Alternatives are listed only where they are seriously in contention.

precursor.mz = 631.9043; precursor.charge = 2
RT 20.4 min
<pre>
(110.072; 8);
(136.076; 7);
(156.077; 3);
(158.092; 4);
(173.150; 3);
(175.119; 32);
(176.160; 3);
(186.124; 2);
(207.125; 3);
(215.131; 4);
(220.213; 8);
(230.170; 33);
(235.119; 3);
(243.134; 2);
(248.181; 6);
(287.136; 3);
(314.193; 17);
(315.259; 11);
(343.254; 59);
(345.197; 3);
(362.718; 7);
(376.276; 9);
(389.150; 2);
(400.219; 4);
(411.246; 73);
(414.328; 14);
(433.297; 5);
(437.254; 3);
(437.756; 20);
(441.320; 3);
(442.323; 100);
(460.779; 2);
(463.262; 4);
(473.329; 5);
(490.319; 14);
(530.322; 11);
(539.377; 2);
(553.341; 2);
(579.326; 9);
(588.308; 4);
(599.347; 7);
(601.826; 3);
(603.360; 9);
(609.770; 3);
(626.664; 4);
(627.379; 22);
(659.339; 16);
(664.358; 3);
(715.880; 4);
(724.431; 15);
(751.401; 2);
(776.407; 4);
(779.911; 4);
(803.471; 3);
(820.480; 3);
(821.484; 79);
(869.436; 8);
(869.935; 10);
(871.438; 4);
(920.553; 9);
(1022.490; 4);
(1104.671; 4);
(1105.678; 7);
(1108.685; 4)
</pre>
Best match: (tmt)-LVPPHGGK(tmt)
ID confidence: 0.99
Runners-up: n/a
Mods: a TMT 6/10/11-plex tag on the N-terminus and a TMT 6/10/11-plex tag on K8; Chemical formula: C53[13C]8H101N13[15N]2O13; Error: +2.2 ppm; Explained intensity: 66%; Cleavages seen: 7 of 7; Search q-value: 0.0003; Protein: sulfate adenylyltransferase (sat, A0A6P1ZKR7); Location: 4-11; Taxon: Oceanidesulfovibrio marinus; Observed mass: 1261.794 Da; Order taken from the database: none
Marked peaks: y1 (376.276) | y2 (433.297) | y3 (490.319) | y4 (627.379) | y4(2+) (314.193) | y5 (724.431) | y5(2+) (362.718) | y6 (821.484) | y6(2+) (411.246) | y7 (920.553) | y7(2+) (460.779) | b1 (343.254) | b2 (442.323) | b3 (539.377) | a1 (315.259) | a2 (414.328) | internal-PH-28 (207.125) | internal-PH (235.119) | immonium H (110.072) | tag ion (230.170)

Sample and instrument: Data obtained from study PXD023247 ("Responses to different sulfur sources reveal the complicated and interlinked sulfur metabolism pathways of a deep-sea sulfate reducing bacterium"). The sample originates from Oceanidesulfovibrio marinus. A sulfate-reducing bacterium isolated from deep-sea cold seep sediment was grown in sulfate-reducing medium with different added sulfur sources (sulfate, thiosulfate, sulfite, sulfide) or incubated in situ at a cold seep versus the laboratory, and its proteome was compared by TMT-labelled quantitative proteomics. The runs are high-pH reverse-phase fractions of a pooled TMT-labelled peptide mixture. Experimental condition: run type: fraction series; strain: CS1; material: cells. Digestion of the proteins employed trypsin. Precursors were fragmented using HCD; instrument: Q Exactive Plus.